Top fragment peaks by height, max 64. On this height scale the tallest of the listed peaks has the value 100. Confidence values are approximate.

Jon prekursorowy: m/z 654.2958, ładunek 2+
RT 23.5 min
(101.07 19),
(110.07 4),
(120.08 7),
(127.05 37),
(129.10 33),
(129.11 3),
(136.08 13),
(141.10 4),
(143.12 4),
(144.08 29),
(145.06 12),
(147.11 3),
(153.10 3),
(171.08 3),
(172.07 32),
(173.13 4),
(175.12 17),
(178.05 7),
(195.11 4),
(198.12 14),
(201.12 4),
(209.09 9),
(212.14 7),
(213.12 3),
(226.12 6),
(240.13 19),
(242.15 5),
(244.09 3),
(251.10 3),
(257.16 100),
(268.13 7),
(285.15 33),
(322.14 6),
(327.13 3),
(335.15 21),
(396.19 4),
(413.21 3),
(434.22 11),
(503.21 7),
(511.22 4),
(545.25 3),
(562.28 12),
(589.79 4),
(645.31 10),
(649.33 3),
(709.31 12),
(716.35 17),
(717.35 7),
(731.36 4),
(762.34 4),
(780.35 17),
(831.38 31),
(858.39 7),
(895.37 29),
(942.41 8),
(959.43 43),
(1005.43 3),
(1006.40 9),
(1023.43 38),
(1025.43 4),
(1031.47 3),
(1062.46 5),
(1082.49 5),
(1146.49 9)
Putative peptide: [Carbamidomethyl]-NLQDAM[Oxidation]QVC[Carbamidomethyl]R [0.70]
Assigned peaks: 257.16: a2, 959.43: y8-CH4SO, 1023.43: y8, 285.15: b2, 172.07: b1, 831.38: y7-CH4SO, 895.37: y7, 144.08: a1, 335.15: y2, 101.07: Imm-Q, 716.35: y6-CH4SO, 780.35: y6, 175.12: y1, 562.28: y4, 709.31: y5, 434.22: y3, 645.31: y5-CH4SO, 1006.40: y8-NH3, 268.13: b2-NH3, 503.21: y8-H2O(2+), 242.15: internal-LQ, 396.19: b3-NH3, 511.22: b4-NH3, 545.25: y4-NH3, 244.09: internal-QD, 129.11: Imm-R, 413.21: b3, 1005.43: y8-H2O

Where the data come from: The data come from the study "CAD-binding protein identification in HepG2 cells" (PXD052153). The material is from Homo sapiens. Recorded for this sample: strain: HepG2; material: cell lysate; genotype: stable expression of FLAG-tagged CAD; treatment: pull-down with bait FLAG-CAD; extract: anti-FLAG M2 affinity purification, on-bead tryptic digest. Proteins were proteolysed with trypsin. Note that the data were acquired on Q Exactive with HCD fragmentation.